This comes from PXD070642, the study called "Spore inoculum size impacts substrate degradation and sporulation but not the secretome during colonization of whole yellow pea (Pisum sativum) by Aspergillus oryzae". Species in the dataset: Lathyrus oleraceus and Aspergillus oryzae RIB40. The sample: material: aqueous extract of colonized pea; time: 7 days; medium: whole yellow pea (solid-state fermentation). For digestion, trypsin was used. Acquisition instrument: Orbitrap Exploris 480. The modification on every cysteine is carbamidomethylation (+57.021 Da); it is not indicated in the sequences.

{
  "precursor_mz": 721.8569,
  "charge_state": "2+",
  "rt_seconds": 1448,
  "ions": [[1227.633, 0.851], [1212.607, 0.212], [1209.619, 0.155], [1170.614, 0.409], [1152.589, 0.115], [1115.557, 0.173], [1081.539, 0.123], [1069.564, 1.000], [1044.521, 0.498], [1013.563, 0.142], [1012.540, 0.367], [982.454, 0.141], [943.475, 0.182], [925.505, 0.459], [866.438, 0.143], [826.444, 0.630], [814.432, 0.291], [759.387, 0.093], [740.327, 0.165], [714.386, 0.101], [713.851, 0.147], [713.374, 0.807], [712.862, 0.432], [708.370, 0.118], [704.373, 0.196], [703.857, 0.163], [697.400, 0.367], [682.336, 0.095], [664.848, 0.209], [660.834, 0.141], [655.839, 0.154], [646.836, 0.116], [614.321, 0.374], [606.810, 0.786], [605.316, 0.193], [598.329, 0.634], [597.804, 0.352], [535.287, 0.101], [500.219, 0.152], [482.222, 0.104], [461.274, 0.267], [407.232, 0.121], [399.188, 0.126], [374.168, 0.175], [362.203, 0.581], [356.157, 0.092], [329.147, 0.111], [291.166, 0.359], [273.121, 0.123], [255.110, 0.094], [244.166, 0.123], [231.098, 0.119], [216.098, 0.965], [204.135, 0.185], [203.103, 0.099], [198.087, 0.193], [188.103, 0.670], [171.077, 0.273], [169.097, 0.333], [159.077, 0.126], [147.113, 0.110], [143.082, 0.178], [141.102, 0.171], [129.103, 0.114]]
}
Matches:
* NTGTGSVEVHVASGK (confidence 0.90)
Mods: none
Calculated mass: 1441.7161 Da
Intensity explained: 61%
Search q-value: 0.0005
Species: Aspergillus oryzae
Measured neutral mass: 1441.699 Da
Specificity: one end was not made by the enzyme
Marked peaks:
147.11 y1
204.14 y2
291.17 y3
362.20 y4
461.27 y5
598.33 y6
697.40 y7
826.44 y8
925.51 y9
1012.54 y10
1069.56 y11
535.29 y11²⁺
1170.61 y12
1227.63 y13
614.32 y13²⁺
664.85 y14²⁺
216.10 b2
273.12 b3
374.17 b4
982.45 b10
1081.54 b11
129.10 y1-H2O
1152.59 y12-H2O
1209.62 y13-H2O
605.32 y13-H2O²⁺
655.84 y14-H2O²⁺
198.09 b2-H2O
255.11 b3-H2O
356.16 b4-H2O
188.10 a2
712.86 precursor-H2O²⁺
159.08 internal TG